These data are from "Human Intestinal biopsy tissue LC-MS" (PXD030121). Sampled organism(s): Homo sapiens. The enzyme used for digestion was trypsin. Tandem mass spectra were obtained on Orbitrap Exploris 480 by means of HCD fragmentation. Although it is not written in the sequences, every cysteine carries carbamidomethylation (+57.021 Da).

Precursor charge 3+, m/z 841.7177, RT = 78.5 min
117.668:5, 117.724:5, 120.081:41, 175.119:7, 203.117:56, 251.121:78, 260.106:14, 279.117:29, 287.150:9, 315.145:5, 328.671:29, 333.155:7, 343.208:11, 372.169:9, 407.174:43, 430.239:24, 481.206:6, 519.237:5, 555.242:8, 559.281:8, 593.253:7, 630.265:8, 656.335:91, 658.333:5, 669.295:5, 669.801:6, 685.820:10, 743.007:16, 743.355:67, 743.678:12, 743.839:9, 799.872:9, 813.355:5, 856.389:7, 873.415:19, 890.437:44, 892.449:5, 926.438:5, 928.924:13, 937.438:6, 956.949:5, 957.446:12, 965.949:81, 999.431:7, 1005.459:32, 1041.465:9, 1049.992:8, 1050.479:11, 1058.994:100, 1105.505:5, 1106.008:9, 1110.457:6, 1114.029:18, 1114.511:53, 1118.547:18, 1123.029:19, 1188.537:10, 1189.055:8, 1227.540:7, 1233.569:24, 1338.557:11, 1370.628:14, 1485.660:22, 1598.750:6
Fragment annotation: 175.119 is y1 +R | 343.208 is y3 +PA | 430.239 is y4 +S | 559.281 is y5 +E | 656.335 is y6 +P | 328.671 is y6++ | 890.437 is y8 +FS | 1005.459 is y9 +D | 1118.547 is y10 +L | 1233.569 is y11 +D | 1370.628 is y12 +H | 685.820 is y12++ | 1485.660 is y13 +D | 1598.750 is y14 +I | 799.872 is y14++ | 873.415 is y15++ +F | 937.438 is y16++ +Q | 965.949 is y17++ +G | 1058.994 is y18++ +W | 1123.029 is y19++ +Q | 1188.537 is y20++ +M | 279.117 is b2 +FM | 407.174 is b3 +Q | 593.253 is b4 +W | 928.924 is y16-NH3++ | 956.949 is y17-H2O++ | 957.446 is y17-NH3++ | 1049.992 is y18-H2O++ | 1050.479 is y18-NH3++ | 1114.511 is y19-NH3++ | 251.121 is a2 | 260.106 is internal-MQ | 287.150 is internal-QW-CO | 315.145 is internal-QW | 333.155 is internal-GQF | 372.169 is internal-QWG | 481.206 is internal-IDHD | 519.237 is internal-WGQF | 120.081 is immonium F
Best candidate: FMQWGQFIDHDLDFSPESPAR
Match probability: 0.99
Modifications: none; Calculated mass: 2522.1325 Da; Precursor error: -0.5 ppm; Explained intensity: 76%; Bonds covered: 18 of 20; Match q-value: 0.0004; From protein: Eosinophil peroxidase (EPX, P11678); Protein positions: 224-244